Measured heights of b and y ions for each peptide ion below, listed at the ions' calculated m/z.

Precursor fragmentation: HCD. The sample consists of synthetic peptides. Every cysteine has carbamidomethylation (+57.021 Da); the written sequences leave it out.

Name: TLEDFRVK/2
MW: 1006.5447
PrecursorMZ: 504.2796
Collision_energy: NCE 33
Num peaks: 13
147.113 11 y1
215.139 28 b2
246.181 2 y2
332.692 1 y5++
344.182 1 b3
397.214 6 y6++
402.282 3 y3
453.756 14 y7++
549.351 64 y4
664.378 33 y5
762.378 3 b6
793.420 100 y6
906.504 8 y7

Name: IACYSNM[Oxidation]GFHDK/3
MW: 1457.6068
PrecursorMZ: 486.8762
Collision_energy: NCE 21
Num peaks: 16
147.113 1 y1
185.128 21 b2
262.140 3 y2
345.159 6 b3
375.666 2 y6++
399.199 2 y3
476.203 5 y8++
557.735 22 y9++
603.289 6 y5
637.750 100 y10++
673.269 81 y11++
709.297 1 b6
750.324 1 y6
864.367 2 y7
951.399 6 y8
1114.462 2 y9

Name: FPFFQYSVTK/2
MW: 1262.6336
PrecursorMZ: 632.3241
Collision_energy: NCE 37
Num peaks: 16
147.113 28 y1
245.128 100 b2
248.160 58 y2
347.229 17 y3
392.197 31 b3
434.261 38 y4
539.265 5 b4
558.790 22 y9++
597.324 41 y5
667.324 6 b5
725.383 25 y6
830.387 2 b6
872.451 68 y7
917.419 2 b7
1019.520 52 y8
1116.572 8 y9

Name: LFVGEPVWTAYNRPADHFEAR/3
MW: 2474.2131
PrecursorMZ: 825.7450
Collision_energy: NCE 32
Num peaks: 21
175.119 9 y1
246.156 16 y2
261.160 50 b2
360.228 2 b3
375.199 1 y3
417.250 3 b4
522.267 1 y4
546.292 2 b5
659.326 48 y5
688.329 4 y11++
723.847 5 y12++
774.371 12 y13++
867.411 18 y14++
916.945 6 y15++
942.443 5 y8
965.471 100 y16++
1029.993 7 y17++
1051.018 2 b18++
1058.503 52 y18++
1108.038 42 y19++
1181.572 6 y20++

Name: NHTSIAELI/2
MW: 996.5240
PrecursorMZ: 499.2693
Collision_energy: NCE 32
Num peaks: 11
132.102 40 y1
245.186 29 y2
252.109 30 b2
312.659 2 b6++
353.157 18 b3
377.180 2 b7++
440.189 17 b4
553.273 27 b5
624.310 42 b6
753.353 100 b7
866.437 14 b8

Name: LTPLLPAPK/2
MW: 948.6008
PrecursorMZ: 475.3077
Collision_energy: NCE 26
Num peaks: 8
215.139 12 b2
244.166 3 y2
368.242 100 y7++
412.255 11 y4
418.766 3 y8++
525.340 10 y5
638.424 5 y6
735.476 32 y7

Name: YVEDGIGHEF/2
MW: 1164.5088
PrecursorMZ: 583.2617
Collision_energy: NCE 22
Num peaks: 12
166.086 18 y1
263.139 53 b2
392.182 8 b3
452.196 7 y8++
489.209 13 y4
507.209 5 b4
602.293 4 y5
659.315 9 y6
677.314 5 b6
774.342 20 y7
903.384 100 y8
1002.453 11 y9

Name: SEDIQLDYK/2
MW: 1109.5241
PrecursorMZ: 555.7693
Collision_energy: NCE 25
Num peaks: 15
147.113 4 y1
217.082 54 b2
310.176 20 y2
332.109 41 b3
425.203 12 y3
445.193 8 b4
512.253 1 y8++
538.287 18 y4
573.251 4 b5
666.346 36 y5
686.336 2 b6
779.430 20 y6
801.362 2 b7
894.457 100 y7
1023.499 2 y8